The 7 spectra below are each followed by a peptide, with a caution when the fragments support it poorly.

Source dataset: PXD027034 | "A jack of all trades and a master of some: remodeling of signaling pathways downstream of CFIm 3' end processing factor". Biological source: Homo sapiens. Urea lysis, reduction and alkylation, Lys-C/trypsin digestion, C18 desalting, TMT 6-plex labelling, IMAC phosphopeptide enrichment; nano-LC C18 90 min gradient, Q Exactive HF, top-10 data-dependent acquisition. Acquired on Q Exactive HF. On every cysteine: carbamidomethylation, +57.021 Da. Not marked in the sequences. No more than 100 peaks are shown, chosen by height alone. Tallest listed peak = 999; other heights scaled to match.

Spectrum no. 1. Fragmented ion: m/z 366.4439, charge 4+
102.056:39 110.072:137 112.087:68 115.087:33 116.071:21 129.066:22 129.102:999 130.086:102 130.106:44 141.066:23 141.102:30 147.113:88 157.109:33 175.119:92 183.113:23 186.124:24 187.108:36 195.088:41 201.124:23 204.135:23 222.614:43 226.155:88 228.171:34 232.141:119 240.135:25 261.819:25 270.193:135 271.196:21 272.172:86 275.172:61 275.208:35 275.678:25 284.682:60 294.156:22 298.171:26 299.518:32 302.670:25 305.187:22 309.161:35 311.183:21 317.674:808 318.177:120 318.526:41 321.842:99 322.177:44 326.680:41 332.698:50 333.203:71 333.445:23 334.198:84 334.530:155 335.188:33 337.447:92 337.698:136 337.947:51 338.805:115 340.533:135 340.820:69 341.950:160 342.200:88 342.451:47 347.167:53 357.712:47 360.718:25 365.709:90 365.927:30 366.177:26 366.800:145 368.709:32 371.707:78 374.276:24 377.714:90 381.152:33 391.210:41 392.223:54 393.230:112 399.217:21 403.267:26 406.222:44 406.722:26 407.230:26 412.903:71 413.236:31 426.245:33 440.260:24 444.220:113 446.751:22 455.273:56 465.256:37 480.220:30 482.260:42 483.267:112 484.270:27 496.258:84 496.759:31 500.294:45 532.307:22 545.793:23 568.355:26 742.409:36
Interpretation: RLS(ph)SGKADGHVKK, low / RLSS(ph)GKADGHVKK, low
Localization is not certain.
Fragment matches (best match): [(110.072, "H immonium"), (112.087, "R-17 immonium"), (129.102, "y1-18"), (130.086, "y1-17"), (130.106, "y1-18 isotope"), (147.113, "y1"), (270.193, "b2"), (271.196, "b2 isotope"), (275.208, "y2"), (284.682, "y5^2+"), (341.950, "p-98^4+"), (342.200, "y6^2+"), (368.709, "y7-18^2+"), (374.276, "y3"), (377.714, "y7^2+"), (399.217, "b8-98^2+"), (426.245, "b4-98"), (483.267, "b5-98"), (484.270, "b5-98 isotope"), (496.258, "b10-98^2+"), (496.759, "b10-98^2+ isotope"), (545.793, "b11-98^2+"), (568.355, "y5")]

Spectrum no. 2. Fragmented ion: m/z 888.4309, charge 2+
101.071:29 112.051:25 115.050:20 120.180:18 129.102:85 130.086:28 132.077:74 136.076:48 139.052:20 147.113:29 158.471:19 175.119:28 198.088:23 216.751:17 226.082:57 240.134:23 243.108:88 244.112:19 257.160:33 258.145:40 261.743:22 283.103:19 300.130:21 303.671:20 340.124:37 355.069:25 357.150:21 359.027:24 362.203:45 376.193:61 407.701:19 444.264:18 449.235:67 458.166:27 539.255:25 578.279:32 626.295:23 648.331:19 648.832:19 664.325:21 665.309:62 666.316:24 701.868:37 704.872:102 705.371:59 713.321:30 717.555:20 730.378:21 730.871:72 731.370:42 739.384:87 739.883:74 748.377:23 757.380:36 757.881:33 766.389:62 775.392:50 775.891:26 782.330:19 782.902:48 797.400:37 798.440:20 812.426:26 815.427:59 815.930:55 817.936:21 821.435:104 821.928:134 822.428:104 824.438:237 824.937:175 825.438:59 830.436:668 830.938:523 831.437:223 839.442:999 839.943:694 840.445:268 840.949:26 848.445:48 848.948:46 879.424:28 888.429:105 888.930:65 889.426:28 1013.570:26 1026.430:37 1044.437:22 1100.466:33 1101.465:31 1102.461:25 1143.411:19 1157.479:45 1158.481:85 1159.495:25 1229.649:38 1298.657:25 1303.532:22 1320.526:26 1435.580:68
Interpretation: LSS(ph)LRASTSKSESSQK, medium / LS(ph)SLRASTSKSESSQK, very low
Localization is not certain.
Fragment matches (best match): [(101.071, "Q immonium"), (129.102, "y1-18"), (130.086, "y1-17"), (147.113, "y1"), (257.160, "y2-18"), (258.145, "y2-17"), (340.124, "a3"), (362.203, "y3"), (449.235, "y4"), (578.279, "y5"), (648.331, "y12^2+"), (648.832, "y12^2+ isotope"), (665.309, "y6"), (666.316, "y6 isotope"), (704.872, "y13^2+"), (705.371, "y13^2+ isotope"), (739.384, "y14-98^2+"), (739.883, "y14-98^2+ isotope"), (766.389, "b15-98^2+"), (775.392, "y7-18"), (782.902, "y15-98^2+"), (798.440, "b8-98"), (839.442, "p-98^2+"), (839.943, "p-98^2+ isotope"), (840.445, "p-98^2+ 2nd isotope"), (840.949, "p-98^2+ 3rd isotope"), (879.424, "p-18^2+"), (888.429, "p^2+"), (888.930, "p^2+ isotope"), (889.426, "p^2+ 2nd isotope"), (1013.570, "b10-98"), (1229.649, "b12-98")]

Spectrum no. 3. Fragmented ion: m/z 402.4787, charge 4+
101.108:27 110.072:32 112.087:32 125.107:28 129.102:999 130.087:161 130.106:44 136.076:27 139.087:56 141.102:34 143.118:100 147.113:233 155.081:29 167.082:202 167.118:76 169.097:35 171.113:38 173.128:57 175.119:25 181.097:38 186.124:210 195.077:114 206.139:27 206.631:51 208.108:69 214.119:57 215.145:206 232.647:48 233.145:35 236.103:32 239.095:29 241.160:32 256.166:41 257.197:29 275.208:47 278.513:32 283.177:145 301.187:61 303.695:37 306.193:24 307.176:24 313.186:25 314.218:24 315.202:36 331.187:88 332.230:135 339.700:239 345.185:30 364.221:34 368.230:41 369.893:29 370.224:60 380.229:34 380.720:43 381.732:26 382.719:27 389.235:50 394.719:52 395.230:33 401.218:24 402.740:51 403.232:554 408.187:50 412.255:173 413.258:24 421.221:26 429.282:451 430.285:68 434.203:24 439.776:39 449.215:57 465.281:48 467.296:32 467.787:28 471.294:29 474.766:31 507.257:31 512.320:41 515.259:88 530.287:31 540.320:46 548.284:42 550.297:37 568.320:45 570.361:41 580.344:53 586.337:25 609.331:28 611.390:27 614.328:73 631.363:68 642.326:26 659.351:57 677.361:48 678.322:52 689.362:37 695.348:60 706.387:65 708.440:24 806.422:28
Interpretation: KTVT(ph)PAKAVTTPGKK, fairly high / KT(ph)VTPAKAVTTPGKK, very low
Localization is not certain.
Fragment matches (best match): [(101.108, "a1"), (129.102, "y1-18"), (130.087, "y1-17"), (130.106, "y1-18 isotope"), (147.113, "y1"), (206.631, "b4-98^2+"), (215.145, "y4^2+"), (257.197, "y2-18"), (275.208, "y2"), (283.177, "PGK internal"), (314.218, "y3-18"), (315.202, "y3-17"), (332.230, "y3"), (368.230, "PAKA internal"), (412.255, "b4-98"), (413.258, "b4-98 isotope"), (429.282, "y4"), (430.285, "y4 isotope"), (439.776, "b9-98^2+"), (467.296, "PAKAV internal"), (512.320, "y5-18"), (530.287, "b10-18^2+"), (580.344, "b6-98"), (678.322, "b6"), (708.440, "b7-98"), (806.422, "b7")]

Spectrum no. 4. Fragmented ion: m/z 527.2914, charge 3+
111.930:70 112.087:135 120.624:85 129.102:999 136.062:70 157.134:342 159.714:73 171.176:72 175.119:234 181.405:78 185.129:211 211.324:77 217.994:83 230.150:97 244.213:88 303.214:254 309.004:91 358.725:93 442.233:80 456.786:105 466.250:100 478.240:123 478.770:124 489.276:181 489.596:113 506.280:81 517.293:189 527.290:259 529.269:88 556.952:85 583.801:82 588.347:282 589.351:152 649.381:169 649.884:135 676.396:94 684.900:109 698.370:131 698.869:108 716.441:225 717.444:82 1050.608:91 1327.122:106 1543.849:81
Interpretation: LATKSS(ph)PVKVGEKR, medium / LATKS(ph)SPVKVGEKR, very low
Localization is not certain.
Fragment matches (best match): [(112.087, "R-17 immonium"), (157.134, "a2"), (175.119, "y1"), (185.129, "b2"), (230.150, "TK internal"), (303.214, "y2"), (358.725, "y6^2+"), (456.786, "y8^2+"), (489.276, "y4"), (489.596, "y13^3+"), (527.290, "p^3+"), (583.801, "y10^2+"), (588.347, "y5"), (589.351, "y5 isotope"), (649.381, "y12-98^2+"), (649.884, "y12-98^2+ isotope"), (684.900, "y13-98^2+"), (698.370, "y12^2+"), (698.869, "y12^2+ isotope"), (716.441, "y6"), (717.444, "y6 isotope")]

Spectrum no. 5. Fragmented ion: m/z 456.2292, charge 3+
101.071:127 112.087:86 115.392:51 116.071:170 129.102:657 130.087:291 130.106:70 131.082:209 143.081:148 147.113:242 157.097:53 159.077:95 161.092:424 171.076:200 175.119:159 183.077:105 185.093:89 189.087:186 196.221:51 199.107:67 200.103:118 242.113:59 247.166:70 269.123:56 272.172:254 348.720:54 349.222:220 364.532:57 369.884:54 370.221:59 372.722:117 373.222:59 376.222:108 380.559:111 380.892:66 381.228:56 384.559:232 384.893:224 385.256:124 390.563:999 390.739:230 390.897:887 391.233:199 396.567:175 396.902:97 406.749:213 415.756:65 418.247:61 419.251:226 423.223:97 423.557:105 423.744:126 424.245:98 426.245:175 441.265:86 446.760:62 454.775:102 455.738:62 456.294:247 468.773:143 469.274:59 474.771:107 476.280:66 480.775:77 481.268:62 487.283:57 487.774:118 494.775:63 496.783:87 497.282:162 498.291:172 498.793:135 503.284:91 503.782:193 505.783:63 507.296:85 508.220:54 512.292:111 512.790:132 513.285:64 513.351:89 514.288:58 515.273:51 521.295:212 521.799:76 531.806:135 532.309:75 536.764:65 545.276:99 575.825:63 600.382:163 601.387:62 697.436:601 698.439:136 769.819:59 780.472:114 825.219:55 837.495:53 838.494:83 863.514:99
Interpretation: TSAQTT(ph)PSKIPR, high
Fragment matches: [(101.071, "Q immonium"), (112.087, "R-17 immonium"), (161.092, "a2"), (171.076, "b2-18"), (175.119, "y1"), (189.087, "b2"), (242.113, "b3-18"), (272.172, "y2"), (349.222, "y6^2+"), (385.256, "y3"), (390.739, "y7-98^2+"), (441.265, "y8-98^2+"), (513.351, "y4"), (545.276, "y9-18^2+"), (600.382, "y5"), (601.387, "y5 isotope"), (697.436, "y6"), (698.439, "y6 isotope"), (780.472, "y7-98")]

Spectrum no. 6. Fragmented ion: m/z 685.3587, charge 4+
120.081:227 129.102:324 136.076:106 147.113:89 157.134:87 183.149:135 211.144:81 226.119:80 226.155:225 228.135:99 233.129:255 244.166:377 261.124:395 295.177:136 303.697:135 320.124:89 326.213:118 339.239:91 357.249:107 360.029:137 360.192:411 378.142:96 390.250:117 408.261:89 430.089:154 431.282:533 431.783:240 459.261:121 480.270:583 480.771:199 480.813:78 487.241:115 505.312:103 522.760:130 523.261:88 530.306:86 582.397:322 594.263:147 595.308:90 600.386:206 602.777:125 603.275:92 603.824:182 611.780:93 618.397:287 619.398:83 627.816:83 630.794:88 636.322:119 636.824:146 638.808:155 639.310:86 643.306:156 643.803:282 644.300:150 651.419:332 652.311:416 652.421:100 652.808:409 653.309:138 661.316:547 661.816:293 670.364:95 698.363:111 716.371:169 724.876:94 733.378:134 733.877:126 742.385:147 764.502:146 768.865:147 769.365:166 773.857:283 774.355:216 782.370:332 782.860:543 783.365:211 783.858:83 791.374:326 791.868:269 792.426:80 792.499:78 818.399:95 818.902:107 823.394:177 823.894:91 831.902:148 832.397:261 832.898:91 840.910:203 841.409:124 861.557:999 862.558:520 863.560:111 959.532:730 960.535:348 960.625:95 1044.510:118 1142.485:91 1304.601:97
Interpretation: QSTKRS(ph)PQQTVPYVVPLS(ph)PKLPK, medium / QST(ph)KRSPQQTVPYVVPLS(ph)PKLPK, very low / QS(ph)TKRSPQQTVPYVVPLS(ph)PKLPK, very low
Localization is not certain.
Fragment matches (best match): [(129.102, "y1-18"), (136.076, "Y immonium"), (147.113, "y1"), (183.149, "PL-28 internal"), (211.144, "PL internal"), (226.119, "PQ internal"), (226.155, "y2-18"), (233.129, "PY-28 internal"), (244.166, "y2"), (261.124, "PY internal"), (326.213, "y6-98^2+"), (339.239, "y3-18"), (357.249, "y3"), (360.192, "VPY internal"), (378.142, "PLS(ph) internal"), (431.282, "y8-98^2+"), (431.783, "y8-98^2+ isotope"), (459.261, "VPYV internal"), (480.270, "y8^2+"), (480.771, "y8^2+ isotope"), (480.813, "y9-98^2+"), (582.397, "y5"), (602.777, "b10-18^2+"), (603.275, "b10-18^2+ isotope"), (611.780, "b10^2+"), (651.419, "y6-98"), (652.311, "b11-18^2+"), (652.421, "y6-98 isotope"), (652.808, "b11-18^2+ isotope"), (653.309, "b11-18^2+ 2nd isotope"), (661.316, "b11^2+"), (661.816, "b11^2+ isotope"), (670.364, "b6-98"), (716.371, "PLS(ph)PKL internal"), (742.385, "b13-98^2+"), (764.502, "y7-98"), (782.370, "b13-18^2+"), (782.860, "b13-17^2+"), (783.365, "b13-17^2+ isotope"), (783.858, "b13-17^2+ 2nd isotope"), (791.374, "b13^2+"), (791.868, "b13^2+ isotope"), (831.902, "b14-18^2+"), (832.397, "b14-18^2+ isotope"), (832.898, "b14-18^2+ 2nd isotope"), (840.910, "b14^2+"), (841.409, "b14^2+ isotope"), (861.557, "y8-98"), (862.558, "y8-98 isotope"), (863.560, "y8-98 2nd isotope"), (959.532, "y8"), (960.535, "y8 isotope"), (960.625, "y9-98"), (1304.601, "b11-17")]

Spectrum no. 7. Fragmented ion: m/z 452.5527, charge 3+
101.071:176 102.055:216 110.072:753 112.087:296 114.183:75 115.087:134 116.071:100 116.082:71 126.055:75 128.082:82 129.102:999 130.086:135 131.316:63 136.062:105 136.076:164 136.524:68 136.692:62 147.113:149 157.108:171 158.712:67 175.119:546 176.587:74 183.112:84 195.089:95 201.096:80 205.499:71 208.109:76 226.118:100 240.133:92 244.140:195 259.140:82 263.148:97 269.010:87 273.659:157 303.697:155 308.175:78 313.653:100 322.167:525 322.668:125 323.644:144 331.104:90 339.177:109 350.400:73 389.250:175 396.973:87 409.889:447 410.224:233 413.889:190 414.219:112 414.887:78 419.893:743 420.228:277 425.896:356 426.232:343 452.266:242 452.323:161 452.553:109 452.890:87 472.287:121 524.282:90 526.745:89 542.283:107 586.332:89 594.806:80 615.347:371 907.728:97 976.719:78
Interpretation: no peptide assigned